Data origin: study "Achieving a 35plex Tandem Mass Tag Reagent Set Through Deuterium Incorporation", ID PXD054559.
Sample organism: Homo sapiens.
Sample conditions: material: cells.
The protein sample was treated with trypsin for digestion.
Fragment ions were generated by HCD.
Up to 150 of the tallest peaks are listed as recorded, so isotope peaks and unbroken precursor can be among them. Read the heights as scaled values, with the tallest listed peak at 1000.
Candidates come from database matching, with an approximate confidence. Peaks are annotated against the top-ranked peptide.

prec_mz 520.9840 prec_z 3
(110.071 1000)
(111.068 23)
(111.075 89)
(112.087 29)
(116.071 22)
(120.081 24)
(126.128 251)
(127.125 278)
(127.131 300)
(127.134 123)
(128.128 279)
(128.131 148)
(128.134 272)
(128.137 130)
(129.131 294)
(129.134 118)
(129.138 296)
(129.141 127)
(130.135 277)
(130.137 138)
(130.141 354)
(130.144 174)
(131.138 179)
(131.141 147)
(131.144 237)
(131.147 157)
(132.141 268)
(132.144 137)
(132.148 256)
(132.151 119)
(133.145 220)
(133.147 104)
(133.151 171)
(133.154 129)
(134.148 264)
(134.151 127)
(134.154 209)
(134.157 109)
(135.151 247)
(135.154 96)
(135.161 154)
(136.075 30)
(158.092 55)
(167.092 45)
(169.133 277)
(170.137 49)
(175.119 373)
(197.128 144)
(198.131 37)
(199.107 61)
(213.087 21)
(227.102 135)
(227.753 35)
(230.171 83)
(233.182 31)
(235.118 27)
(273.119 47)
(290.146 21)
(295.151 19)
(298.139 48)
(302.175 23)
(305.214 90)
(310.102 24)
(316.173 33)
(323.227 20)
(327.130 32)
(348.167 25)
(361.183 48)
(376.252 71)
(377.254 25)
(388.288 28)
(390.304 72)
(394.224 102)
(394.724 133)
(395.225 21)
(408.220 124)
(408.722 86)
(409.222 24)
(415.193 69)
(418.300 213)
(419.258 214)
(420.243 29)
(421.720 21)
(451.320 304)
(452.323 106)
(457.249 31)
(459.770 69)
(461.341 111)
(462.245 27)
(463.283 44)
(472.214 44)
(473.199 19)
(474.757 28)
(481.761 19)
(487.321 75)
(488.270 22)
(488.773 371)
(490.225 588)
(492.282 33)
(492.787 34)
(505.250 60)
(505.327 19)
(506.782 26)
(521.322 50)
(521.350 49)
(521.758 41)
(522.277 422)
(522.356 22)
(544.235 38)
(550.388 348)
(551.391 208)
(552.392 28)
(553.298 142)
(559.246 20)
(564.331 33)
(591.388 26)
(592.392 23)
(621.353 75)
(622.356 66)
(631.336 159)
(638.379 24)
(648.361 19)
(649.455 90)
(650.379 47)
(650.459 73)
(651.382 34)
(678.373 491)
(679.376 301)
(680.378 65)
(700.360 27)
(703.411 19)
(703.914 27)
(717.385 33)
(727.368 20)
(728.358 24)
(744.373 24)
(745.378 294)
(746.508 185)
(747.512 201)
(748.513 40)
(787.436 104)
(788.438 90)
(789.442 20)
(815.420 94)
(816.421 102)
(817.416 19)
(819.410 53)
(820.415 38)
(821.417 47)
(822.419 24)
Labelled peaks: y1 +K[TMTpro] (451.320), y2 +V (550.388), y3 +V (649.455), y4 +P (746.508), b1 +[TMTpro]-A (376.252), b2 +S (463.283), b3 +T (564.331), b4 +G (621.353), b5 +G (678.373), b6++ +H (408.220), a5 (650.379), imm H (110.071), cleaved tag (305.214), reporter ion (126.128), reporter ion (127.125), reporter ion (127.131), reporter ion (127.134), reporter ion (128.128), reporter ion (128.131), reporter ion (128.134), reporter ion (128.137), reporter ion (129.131), reporter ion (129.134), reporter ion (129.138), reporter ion (129.141), reporter ion (130.135), reporter ion (130.137), reporter ion (130.141), reporter ion (130.144), reporter ion (131.138), reporter ion (131.141), reporter ion (131.144), reporter ion (131.147), reporter ion (132.141), reporter ion (132.144), reporter ion (132.148), reporter ion (132.151), reporter ion (133.145), reporter ion (133.147), reporter ion (133.151), reporter ion (133.154), reporter ion (134.148), reporter ion (134.151), reporter ion (134.154), reporter ion (134.157), reporter ion (135.151), reporter ion (135.154), reporter ion (135.161), imm H isotope (111.075), b1 isotope (377.254), b6++ isotope (408.722), b6++ 2nd isotope (409.222), y1 isotope (452.323), y2 isotope (551.391), y2 2nd isotope (552.392), y3 isotope (650.459), a5 isotope (651.382), b5 isotope (679.376), b5 2nd isotope (680.378)
Candidate sequences:
* [TMTpro]-ASTGGHPVVK[TMTpro]: 99%
Modified residues: a TMTpro tag on the N-terminus and a TMTpro tag on K10
Precursor mass error: +1.3 ppm
Matched intensity: 62%
Backbone bonds with an ion: 9 of 9
Source protein: Nuclear factor of activated T-cells, cytoplasmic 3 (NFATC3, Q12968)
Position in protein: 458-467
Protein's organism: Homo sapiens
Order not fixed by the main ion series: none